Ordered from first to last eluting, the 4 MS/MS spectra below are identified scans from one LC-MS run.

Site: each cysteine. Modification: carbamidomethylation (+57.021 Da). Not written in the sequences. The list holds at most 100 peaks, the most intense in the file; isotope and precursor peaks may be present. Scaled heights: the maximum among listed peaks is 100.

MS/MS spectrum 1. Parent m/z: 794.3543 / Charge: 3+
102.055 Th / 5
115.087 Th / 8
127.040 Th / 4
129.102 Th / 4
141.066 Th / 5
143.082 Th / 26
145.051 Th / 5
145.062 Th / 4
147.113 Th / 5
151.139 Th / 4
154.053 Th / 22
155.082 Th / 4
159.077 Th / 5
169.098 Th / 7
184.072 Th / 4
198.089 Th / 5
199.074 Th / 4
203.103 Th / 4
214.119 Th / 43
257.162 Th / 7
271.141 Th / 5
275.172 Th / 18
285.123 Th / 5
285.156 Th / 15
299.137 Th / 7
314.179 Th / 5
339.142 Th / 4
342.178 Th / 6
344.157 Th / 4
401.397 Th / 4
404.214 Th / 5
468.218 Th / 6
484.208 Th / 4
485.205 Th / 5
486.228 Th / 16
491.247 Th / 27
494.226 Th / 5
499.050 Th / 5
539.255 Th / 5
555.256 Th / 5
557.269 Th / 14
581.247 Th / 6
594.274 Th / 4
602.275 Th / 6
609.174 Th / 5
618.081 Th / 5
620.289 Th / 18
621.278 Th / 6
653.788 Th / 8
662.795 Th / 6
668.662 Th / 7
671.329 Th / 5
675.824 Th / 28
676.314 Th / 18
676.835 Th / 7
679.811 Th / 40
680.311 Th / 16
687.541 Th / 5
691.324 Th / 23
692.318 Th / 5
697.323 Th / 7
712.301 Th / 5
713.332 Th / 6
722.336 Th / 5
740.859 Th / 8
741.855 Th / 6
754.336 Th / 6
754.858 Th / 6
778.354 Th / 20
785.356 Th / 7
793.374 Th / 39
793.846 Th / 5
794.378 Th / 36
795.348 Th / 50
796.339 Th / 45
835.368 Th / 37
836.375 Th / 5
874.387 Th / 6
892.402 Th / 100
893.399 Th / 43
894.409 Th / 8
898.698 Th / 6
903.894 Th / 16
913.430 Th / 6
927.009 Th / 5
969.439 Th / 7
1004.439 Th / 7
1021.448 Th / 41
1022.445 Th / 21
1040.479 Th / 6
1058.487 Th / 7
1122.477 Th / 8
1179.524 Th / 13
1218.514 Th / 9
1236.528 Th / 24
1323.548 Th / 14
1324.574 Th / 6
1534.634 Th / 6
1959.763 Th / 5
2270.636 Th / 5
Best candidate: AAAAGSGAGTGGGTASGGTEGGSAESEGAK 0.99
Interpreted peaks:
| m/z | ion |
|---|---|
| 892.402 | y10 |
| 796.339 | y19-H2O++ |
| 214.119 | b3 |
| 893.399 | y10 13C |
| 1021.448 | y11 |
| 491.247 | y5 |
| 143.082 | b2 |
| 1236.528 | y14 |
| 691.324 | y7 |
| 1022.445 | y11 13C |
| 778.354 | y8 |
| 275.172 | y3 |
| 620.289 | y6 |
| 903.894 | y22-H2O++ |
| 486.228 | b7 |
| 285.156 | b4 |
| 557.269 | b8 |
| 1179.524 | y13 |
| 1218.514 | y14-H2O |
| 115.087 | a2 |
| 894.409 | y10 13C2 |
| 1058.487 | b15 |
| 969.439 | b14-H2O |
| 697.323 | b10-H2O |
| 257.162 | y3-H2O |
| 342.178 | b5 |
| 468.218 | b7-H2O |
| 1040.479 | b15-H2O |
| 602.275 | y6-H2O |
| 874.387 | y10-H2O |
| 159.077 | int. GT |
| 147.113 | y1 |
| 271.141 | int. AAAG |
| 102.055 | imm(E) |
| 539.255 | b8-H2O |
| 141.066 | int. GT-H2O |
| 404.214 | y4 |
| 129.102 | y1-H2O |
| 145.062 | int. GS |

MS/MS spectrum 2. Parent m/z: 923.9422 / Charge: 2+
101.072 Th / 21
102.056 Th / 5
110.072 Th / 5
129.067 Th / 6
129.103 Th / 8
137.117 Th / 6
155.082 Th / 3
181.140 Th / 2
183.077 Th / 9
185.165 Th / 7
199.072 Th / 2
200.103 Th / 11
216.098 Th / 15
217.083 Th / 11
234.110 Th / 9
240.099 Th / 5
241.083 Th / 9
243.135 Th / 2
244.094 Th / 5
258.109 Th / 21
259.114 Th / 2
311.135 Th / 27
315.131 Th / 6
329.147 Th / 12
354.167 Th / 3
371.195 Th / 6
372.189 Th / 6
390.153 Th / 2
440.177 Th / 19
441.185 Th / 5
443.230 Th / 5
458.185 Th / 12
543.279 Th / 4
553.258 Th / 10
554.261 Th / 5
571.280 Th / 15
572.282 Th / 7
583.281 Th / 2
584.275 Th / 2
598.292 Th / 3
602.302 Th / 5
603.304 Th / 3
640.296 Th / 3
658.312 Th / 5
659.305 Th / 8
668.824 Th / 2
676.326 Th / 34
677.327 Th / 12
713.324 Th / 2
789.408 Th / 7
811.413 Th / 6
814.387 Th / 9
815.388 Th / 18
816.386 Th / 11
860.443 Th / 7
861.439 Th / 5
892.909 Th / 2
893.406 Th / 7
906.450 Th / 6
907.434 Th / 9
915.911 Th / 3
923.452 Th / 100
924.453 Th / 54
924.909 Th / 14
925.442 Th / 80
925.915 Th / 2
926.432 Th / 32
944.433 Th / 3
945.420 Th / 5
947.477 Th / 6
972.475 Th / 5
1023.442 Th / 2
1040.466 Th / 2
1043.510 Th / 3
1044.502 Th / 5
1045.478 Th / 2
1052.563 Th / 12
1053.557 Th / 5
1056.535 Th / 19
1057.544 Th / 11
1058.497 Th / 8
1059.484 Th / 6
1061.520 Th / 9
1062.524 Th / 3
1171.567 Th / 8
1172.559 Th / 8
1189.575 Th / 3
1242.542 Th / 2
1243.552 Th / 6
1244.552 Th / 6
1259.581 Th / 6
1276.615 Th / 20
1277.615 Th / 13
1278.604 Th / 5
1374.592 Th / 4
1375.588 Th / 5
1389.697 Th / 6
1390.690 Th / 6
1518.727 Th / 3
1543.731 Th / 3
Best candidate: EAQELSQNSAIKQDAQS 0.95
Interpreted peaks:
| m/z | ion |
|---|---|
| 676.326 | y6 |
| 311.135 | b3-H2O |
| 258.109 | int. QE |
| 101.072 | imm(Q) |
| 1276.615 | y12 |
| 440.177 | b4-H2O |
| 815.388 | y15-NH3++ |
| 216.098 | y2-H2O |
| 571.280 | b5 |
| 1277.615 | y12 13C |
| 458.185 | b4 |
| 329.147 | b3 |
| 677.327 | y6 13C |
| 217.083 | y2-NH3 |
| 200.103 | int. AQ |
| 553.258 | b5-H2O |
| 234.110 | y2 |
| 1061.520 | y10 |
| 183.077 | b2-H2O |
| 659.305 | y6-NH3 |
| 1171.567 | b11 |
| 860.443 | y8 |
| 789.408 | y7 |
| 572.282 | b5 13C |
| 315.131 | int. QDA |
| 1259.581 | y12-NH3 |
| 947.477 | y9 |
| 1389.697 | y13 |
| 371.195 | int. QEL |
| 372.189 | int. KQD |
| 1390.690 | y13 13C |
| 441.185 | b4-H2O 13C |
| 658.312 | b6 |
| 102.056 | a1 |
| 244.094 | int. QD |
| 1044.502 | y10-NH3 |
| 861.439 | y8 13C |
| 554.261 | b5-H2O 13C |
| 240.099 | int. QE-H2O |
| 543.279 | a5 |
| 1043.510 | y10-H2O |
| 1189.575 | y11 |
| 640.296 | b6-H2O |
| 1062.524 | y10 13C |
| 1518.727 | y14 |
| 259.114 | int. QE 13C |
| 1040.466 | b10-H2O |
| 243.135 | int. EL |

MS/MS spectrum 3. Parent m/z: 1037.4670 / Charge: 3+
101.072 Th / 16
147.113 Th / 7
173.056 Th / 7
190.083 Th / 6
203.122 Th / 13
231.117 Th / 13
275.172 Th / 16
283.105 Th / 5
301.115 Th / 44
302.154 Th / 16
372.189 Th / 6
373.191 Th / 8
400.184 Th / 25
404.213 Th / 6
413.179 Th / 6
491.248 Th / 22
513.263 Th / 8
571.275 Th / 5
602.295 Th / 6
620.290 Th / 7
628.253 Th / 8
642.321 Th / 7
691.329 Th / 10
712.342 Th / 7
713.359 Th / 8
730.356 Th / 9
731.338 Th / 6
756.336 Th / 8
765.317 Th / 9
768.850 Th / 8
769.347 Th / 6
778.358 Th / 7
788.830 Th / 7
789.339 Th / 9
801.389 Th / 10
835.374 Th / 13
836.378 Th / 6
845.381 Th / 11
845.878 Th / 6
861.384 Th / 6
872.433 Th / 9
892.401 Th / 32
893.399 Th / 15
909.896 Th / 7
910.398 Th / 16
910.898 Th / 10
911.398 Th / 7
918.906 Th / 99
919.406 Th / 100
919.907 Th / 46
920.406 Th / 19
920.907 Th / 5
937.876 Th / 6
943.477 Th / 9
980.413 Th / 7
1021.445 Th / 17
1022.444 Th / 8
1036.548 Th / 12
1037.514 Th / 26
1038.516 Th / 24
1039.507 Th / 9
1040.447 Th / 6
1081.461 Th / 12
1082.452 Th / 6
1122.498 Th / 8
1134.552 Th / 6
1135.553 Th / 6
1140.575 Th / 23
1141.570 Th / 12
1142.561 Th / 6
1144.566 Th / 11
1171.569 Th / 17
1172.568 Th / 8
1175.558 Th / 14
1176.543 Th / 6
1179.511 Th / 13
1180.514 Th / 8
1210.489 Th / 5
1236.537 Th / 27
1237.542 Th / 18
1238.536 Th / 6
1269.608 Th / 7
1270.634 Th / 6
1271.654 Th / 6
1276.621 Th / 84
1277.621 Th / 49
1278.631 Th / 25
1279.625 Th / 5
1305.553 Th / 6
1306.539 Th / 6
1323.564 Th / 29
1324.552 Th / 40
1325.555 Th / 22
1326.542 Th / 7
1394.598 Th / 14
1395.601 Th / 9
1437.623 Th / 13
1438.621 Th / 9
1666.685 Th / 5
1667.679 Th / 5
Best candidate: MVAATQGAAAAAGSGAGTGGGTASGGTEGGSAESEGAK 0.99
Interpreted peaks:
| m/z | ion |
|---|---|
| 892.401 | y10 |
| 1323.564 | y15 |
| 1236.537 | y14 |
| 491.248 | y5 |
| 1237.542 | y14 13C |
| 1021.445 | y11 |
| 275.172 | y3 |
| 302.154 | b3 |
| 101.072 | imm(Q) |
| 893.399 | y10 13C |
| 1394.598 | y16 |
| 203.122 | a2 |
| 231.117 | b2 |
| 1179.511 | y13 |
| 835.374 | y9 |
| 691.329 | y7 |
| 801.389 | b9 |
| 872.433 | b10 |
| 730.356 | b8 |
| 943.477 | b11 |
| 1395.601 | y16 13C |
| 373.191 | b4 |
| 1180.514 | y13 13C |
| 1122.498 | y12 |
| 1022.444 | y11 13C |
| 620.290 | y6 |
| 147.113 | y1 |
| 1269.608 | b16-NH3 |
| 712.342 | b8-H2O |
| 778.358 | y8 |
| 1305.553 | y15-H2O |
| 836.378 | y9 13C |
| 404.213 | y4 |
| 602.295 | b6 |
| 1238.536 | y14 13C2 |
| 1040.447 | y26-NH3++ |
| 1306.539 | y15-NH3 |
| 372.189 | int. AATQ |

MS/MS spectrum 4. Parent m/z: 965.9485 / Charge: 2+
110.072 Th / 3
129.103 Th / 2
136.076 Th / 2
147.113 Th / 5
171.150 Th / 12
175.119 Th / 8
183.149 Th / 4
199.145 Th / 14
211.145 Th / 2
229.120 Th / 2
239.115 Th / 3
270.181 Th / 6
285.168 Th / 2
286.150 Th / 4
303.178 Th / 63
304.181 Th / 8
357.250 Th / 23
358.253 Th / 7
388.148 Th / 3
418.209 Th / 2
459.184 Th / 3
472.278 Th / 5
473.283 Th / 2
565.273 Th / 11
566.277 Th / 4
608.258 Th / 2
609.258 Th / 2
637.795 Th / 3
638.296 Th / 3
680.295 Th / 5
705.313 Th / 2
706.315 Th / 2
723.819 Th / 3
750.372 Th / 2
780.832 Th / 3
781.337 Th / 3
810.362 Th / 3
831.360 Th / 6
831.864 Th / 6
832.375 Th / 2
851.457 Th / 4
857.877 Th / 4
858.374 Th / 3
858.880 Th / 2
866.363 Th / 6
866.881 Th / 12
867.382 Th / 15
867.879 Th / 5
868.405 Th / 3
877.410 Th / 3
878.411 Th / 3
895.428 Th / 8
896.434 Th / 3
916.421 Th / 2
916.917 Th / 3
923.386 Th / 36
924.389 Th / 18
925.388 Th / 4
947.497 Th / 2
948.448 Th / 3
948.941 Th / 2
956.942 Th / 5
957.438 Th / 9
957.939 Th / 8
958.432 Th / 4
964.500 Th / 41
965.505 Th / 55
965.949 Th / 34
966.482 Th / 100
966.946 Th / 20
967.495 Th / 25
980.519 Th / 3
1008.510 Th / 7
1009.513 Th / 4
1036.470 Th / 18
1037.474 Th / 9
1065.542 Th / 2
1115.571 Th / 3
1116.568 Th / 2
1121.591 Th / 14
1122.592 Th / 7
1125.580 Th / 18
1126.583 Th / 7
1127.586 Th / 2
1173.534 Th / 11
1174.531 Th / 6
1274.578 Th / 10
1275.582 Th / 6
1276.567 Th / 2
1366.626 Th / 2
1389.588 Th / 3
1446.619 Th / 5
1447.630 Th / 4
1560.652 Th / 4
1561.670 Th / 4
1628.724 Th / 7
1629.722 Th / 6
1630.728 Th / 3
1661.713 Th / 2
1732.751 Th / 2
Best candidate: VVATNGDTHLGGEDFDQR 0.99
Interpreted peaks:
| m/z | ion |
|---|---|
| 303.178 | y2 |
| 923.386 | y8 |
| 965.949 | parent++ |
| 1036.470 | y9 |
| 924.389 | y8 13C |
| 867.382 | y16++ 13C |
| 199.145 | b2 |
| 171.150 | a2 |
| 866.881 | y16++ |
| 565.273 | y4 |
| 1173.534 | y10 |
| 1274.578 | y11 |
| 957.438 | parent-NH3++ |
| 1037.474 | y9 13C |
| 957.939 | parent-NH3++ 13C |
| 175.119 | y1 |
| 304.181 | y2 13C |
| 895.428 | b9 |
| 1008.510 | b10 |
| 1628.724 | b16 |
| 831.360 | y15++ |
| 1275.582 | y11 13C |
| 831.864 | y15++ 13C |
| 866.363 | y7 |
| 1629.722 | b16 13C |
| 270.181 | b3 |
| 1174.531 | y10 13C |
| 680.295 | y5 |
| 1446.619 | y13 |
| 867.879 | y16++ 13C2 |
| 956.942 | parent-H2O++ |
| 1560.652 | y14 |
| 1447.630 | y13 13C |
| 925.388 | y8 13C2 |
| 1009.513 | b10 13C |
| 566.277 | y4 13C |
| 286.150 | y2-NH3 |
| 857.877 | y16-H2O++ |
| 896.434 | b9 13C |
| 780.832 | y14++ |
| 980.519 | a10 |
| 781.337 | y14++ 13C |
| 858.374 | y16-H2O++ 13C |
| 110.072 | imm(H) |
| 916.917 | y17++ 13C |
| 1389.588 | y12 |
| 877.410 | b9-H2O |
| 1630.728 | b16 13C2 |
| 723.819 | y13++ |
| 388.148 | int. TNGD |
| 638.296 | y11++ 13C |
| 637.795 | y11++ |
| 239.115 | int. TH |
| 878.411 | b9-H2O 13C |
| 285.168 | y2-H2O |
| 1065.542 | b11 |
| 858.880 | y16-H2O++ 13C2 |
| 1732.751 | y16 |
| 1661.713 | y15 |
| 916.421 | y17++ |
| 1366.626 | b14 |
| 418.209 | y3 |

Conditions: Taxon: Homo sapiens. Fragmentation was done with HCD.